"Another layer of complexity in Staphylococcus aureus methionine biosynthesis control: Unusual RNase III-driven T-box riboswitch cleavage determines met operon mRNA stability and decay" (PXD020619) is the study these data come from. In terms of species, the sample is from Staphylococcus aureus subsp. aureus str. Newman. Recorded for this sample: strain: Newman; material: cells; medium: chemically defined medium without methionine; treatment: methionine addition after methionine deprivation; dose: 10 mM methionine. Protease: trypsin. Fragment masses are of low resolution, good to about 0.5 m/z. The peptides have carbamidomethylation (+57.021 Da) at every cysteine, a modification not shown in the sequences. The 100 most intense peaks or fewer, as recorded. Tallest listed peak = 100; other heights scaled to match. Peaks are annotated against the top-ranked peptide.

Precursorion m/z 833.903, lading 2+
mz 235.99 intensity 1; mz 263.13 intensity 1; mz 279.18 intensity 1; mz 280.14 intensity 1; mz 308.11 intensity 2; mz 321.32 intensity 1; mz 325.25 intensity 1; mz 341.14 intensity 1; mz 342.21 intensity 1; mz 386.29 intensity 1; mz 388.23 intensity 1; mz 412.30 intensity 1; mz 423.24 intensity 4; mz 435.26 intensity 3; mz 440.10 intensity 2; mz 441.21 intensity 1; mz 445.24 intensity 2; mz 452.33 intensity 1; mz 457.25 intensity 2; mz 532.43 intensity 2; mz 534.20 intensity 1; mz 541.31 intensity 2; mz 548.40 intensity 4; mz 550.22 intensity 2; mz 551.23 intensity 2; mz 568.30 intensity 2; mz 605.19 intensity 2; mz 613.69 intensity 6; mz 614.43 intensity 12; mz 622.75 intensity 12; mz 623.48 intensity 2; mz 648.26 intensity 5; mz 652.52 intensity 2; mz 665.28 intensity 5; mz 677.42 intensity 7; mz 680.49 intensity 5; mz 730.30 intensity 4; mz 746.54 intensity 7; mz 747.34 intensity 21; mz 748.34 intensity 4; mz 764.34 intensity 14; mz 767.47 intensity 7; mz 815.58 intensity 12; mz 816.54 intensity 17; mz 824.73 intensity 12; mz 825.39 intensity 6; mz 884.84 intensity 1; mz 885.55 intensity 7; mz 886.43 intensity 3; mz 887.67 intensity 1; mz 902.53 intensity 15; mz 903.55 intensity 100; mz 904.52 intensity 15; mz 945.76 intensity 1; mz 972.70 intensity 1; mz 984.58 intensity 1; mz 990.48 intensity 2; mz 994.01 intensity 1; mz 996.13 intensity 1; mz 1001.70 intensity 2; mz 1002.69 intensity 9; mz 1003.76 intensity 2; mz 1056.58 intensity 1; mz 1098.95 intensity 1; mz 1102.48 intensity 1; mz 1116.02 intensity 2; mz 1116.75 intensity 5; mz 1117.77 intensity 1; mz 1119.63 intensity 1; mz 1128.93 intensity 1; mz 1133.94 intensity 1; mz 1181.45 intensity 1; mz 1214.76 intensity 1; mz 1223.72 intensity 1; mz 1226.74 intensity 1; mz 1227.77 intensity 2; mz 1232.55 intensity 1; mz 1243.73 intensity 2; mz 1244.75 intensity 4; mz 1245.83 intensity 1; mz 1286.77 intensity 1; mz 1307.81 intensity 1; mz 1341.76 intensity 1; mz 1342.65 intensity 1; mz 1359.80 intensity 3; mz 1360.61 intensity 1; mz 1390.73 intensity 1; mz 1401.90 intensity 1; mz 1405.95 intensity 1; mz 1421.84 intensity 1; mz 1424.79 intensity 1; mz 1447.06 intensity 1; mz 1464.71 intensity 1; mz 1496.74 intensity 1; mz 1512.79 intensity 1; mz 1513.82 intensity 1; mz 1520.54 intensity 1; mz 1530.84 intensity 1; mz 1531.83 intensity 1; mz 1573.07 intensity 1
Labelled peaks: 308.11 = b2, 423.24 = b3, 435.26 = y3, 548.40 = y4, 551.23 = b4, 622.75 = y10++, 648.26 = b5-NH3, 665.28 = b5, 677.42 = y5, 680.49 = y11++, 747.34 = b6-NH3, 748.34 = b6-NH3 isotope, 764.34 = b6, 824.73 = p-H2O++, 885.55 = y7-H2O, 903.55 = y7, 904.52 = y7 isotope, 1002.69 = y8, 1003.76 = y8 isotope, 1116.75 = y9, 1117.77 = y9 isotope, 1244.75 = y10, 1245.83 = y10 isotope, 1359.80 = y11, 1360.61 = y11 isotope
Candidate peptides:
- CFDQNVPEEINR(+10.01)K(+8.01): 99%
Modified residues: a heavy SILAC label on R12 and a heavy SILAC label on K13
Chemical formula: C57[13C]12H109N15[15N]6O24S
Theoretical neutral mass: 1665.7900 Da
Matched intensity: 61%
Backbone bonds with an ion: 8 of 12
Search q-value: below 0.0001
Source protein: Capsular polysaccharide synthesis enzyme CapG (capG, A0A0H3K5M7)
Protein positions: 123-135
Organism: Staphylococcus aureus
Observed mass: 1665.791 Da
Order taken from the database: C1-F2, P7-E8, N11-K13